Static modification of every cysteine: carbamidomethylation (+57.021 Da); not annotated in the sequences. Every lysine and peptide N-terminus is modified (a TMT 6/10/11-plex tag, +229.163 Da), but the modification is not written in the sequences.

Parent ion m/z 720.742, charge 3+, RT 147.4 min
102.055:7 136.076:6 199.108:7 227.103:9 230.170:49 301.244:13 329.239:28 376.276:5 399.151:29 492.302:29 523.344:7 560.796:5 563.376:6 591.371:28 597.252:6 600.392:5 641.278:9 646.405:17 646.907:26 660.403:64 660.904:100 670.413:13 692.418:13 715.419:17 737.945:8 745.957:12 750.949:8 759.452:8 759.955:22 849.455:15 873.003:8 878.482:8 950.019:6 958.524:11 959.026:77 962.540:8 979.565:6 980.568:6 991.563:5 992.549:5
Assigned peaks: imm. Y (136.076) | whole tag (230.170) | a1 (301.244) | b1 (329.239) | y1 (376.276) | y2 (523.344) | b4 (600.392) | y3 (670.413) | b5 (715.419) | b6 (878.482)
Peptide call: VVATDYNQVATVFFK, probability 90%
Modified residues: only the fixed ones
Molecular formula: C96[13C]8H160N20[15N]2O27
Calculated monoisotopic mass: 2159.2032 Da
Backbone bonds with an ion: 7 of 14
Measured neutral mass: 2159.204 Da

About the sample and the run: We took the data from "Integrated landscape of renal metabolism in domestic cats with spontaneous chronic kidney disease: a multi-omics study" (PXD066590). The sample under study is from Felis catus. Conditions of this sample: material: kidney medulla. Digestion was done with trypsin. Data acquired on Orbitrap Fusion Lumos.